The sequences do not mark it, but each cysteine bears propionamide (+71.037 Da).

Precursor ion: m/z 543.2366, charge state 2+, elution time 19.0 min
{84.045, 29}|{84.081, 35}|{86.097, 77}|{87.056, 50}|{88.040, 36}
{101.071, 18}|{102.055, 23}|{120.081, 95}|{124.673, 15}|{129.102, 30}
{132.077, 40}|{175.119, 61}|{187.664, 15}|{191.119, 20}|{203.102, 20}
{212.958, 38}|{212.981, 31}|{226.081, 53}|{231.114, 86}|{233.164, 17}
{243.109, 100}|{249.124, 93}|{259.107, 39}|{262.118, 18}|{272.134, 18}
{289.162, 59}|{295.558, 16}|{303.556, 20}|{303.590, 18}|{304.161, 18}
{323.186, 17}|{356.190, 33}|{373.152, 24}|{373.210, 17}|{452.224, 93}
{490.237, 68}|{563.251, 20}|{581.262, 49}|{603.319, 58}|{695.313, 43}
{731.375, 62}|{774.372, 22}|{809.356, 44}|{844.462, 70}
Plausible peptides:
  EFNNEYNR 0.99
Modified residues: none
Calculated monoisotopic mass: 1084.4574 Da
Precursor mass error: +1.2 ppm
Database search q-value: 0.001
Taxon: Bos taurus
Observed mass: 1084.459 Da
Order not shown by the fragments: E1-F2
Annotated peaks: 84.045 E-H2O immonium, 87.056 N immonium, 102.055 a1, 120.081 F immonium, 175.119 y1, 249.124 a2, 259.107 b2-H2O, 272.134 y2-NH3, 289.162 y2, 373.152 b3-H2O, 452.224 y3, 563.251 y4-H2O, 581.262 y4, 695.313 y5, 809.356 y6

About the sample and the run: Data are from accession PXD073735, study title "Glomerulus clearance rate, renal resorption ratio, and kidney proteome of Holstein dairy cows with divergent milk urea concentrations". Sample origin: Bos taurus. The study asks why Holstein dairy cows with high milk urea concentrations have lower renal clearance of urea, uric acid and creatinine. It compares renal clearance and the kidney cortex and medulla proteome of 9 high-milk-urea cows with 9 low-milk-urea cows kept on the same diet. Conditions of this sample: strain: German Holstein; material: kidney cortex and medulla; medium: total mixed ration, 15% crude protein. For digestion, trypsin was used. Mass spectrometer used: Q Exactive HF.